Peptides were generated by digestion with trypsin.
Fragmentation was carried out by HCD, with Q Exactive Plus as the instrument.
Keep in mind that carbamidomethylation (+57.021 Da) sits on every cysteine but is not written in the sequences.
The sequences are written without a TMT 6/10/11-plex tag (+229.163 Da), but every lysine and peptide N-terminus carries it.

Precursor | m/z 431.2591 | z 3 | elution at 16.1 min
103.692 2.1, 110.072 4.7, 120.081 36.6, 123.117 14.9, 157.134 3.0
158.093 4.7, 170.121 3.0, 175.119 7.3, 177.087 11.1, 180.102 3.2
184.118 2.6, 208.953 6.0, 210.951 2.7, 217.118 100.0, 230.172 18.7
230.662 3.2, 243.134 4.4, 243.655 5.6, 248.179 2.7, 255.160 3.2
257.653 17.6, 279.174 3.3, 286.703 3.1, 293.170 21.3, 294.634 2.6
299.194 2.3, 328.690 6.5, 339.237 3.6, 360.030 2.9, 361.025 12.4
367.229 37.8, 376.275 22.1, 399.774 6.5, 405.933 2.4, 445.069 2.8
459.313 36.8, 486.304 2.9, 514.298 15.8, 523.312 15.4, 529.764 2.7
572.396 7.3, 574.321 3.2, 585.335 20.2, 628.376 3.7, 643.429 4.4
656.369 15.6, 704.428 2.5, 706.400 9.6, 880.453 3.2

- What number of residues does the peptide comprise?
  Its length is 7 residues.

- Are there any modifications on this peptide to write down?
  Yes, this peptide carries oxidation on M6.

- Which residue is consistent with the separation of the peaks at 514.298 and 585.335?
  The gap is 71.037, which matches alanine (A), residue mass 71.037.

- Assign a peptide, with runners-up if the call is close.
  HFAAIM(+15.99)K, 0.99

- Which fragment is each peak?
  110.072  Imm-H
120.081  Imm-F
184.118  b1(2+)
230.172  intact tag
257.653  b2(2+)
293.170  b3(2+)
328.690  b4(2+)
339.237  a1
367.229  b1
376.275  y1
459.313  y2-CH4SO
486.304  a2
514.298  b2
523.312  y2
572.396  y3-CH4SO
585.335  b3
628.376  a4
643.429  y4-CH4SO
656.369  b4